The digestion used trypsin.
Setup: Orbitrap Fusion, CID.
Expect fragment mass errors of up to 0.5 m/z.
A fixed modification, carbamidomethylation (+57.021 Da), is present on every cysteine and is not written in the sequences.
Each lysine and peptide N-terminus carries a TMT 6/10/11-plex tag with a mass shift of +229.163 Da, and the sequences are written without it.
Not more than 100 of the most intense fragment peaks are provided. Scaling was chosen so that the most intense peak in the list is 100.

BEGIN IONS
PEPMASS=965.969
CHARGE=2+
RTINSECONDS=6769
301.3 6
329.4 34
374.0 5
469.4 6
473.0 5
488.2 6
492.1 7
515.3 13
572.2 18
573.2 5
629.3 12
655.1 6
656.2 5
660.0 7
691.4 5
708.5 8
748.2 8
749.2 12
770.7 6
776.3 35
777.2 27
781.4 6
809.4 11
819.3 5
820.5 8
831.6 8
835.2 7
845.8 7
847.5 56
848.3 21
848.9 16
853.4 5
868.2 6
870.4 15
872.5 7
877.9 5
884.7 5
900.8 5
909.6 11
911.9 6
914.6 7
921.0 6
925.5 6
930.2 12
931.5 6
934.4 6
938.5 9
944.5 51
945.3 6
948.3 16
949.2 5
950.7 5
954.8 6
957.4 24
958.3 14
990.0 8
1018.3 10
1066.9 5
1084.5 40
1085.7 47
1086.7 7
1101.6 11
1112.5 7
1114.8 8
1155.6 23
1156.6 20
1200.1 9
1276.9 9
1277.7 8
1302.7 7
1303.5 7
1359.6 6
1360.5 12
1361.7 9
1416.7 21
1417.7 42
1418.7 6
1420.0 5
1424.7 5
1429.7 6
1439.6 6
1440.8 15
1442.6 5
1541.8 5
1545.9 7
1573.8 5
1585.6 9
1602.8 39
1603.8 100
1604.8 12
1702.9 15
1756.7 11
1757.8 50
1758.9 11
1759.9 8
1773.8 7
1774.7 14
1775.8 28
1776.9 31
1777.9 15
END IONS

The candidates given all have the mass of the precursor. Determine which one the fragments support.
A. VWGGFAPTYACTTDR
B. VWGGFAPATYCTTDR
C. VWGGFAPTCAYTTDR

C fits best. Ion types: b and y; matched: 17 for A, 17 for B and 19 for C.

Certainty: 99%
Identified fragments: {"301.3": "a1", "329.4": "b1", "492.1": "y4", "515.3": "b2", "572.2": "b3", "573.2": "b3 M+1", "629.3": "b4", "655.1": "y5", "776.3": "b5", "847.5": "b6", "848.3": "b6 M+1", "868.2": "y7-H2O", "944.5": "b7", "1084.5": "y9", "1155.6": "y10", "1156.6": "y10 M+1", "1276.9": "b10", "1302.7": "y11", "1303.5": "y11 M+1", "1359.6": "y12", "1416.7": "y13", "1439.6": "b11", "1602.8": "y14", "1756.7": "b14"}